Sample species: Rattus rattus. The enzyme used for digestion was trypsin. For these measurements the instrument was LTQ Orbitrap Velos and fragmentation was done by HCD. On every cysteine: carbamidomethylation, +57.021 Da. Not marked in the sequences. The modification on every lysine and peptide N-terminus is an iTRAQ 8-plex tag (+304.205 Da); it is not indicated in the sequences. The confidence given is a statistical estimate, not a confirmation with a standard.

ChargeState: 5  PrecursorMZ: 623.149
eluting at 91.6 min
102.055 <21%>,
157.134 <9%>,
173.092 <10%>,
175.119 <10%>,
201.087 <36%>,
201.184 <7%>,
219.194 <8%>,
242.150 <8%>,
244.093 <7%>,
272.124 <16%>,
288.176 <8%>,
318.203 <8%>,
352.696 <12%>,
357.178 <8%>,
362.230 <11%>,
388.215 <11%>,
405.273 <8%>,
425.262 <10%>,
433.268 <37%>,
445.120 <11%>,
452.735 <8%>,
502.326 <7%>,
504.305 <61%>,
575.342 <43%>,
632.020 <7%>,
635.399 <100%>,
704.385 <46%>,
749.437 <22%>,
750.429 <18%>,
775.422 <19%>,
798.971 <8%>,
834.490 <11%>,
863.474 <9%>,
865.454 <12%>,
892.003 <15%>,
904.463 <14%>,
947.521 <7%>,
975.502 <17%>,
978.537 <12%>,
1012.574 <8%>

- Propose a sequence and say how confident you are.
  GAAAEAEAILQDAVSKLDDPLHLR
Assignment confidence: 99%
Next best: none in contention

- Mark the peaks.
  175.119: y(1) | 425.262: y(3) | 635.399: y(5) | 318.203: y(5)++ | 750.429: y(6) | 865.454: y(7) | 978.537: y(8) | 749.437: y(10)++ | 798.971: y(11)++ | 834.490: y(12)++ | 892.003: y(13)++ | 1012.574: y(15)++ | 362.230: b(1) | 433.268: b(2) | 504.305: b(3) | 575.342: b(4) | 704.385: b(5) | 775.422: b(6) | 904.463: b(7) | 975.502: b(8) | 947.521: y(14)-NH3++ | 405.273: a(2) | 173.092: internal-AE-CO | 201.087: internal-AE | 242.150: internal-LQ | 244.093: internal-QD | 272.124: internal-AAE | 357.178: internal-LQD | 102.055: imm E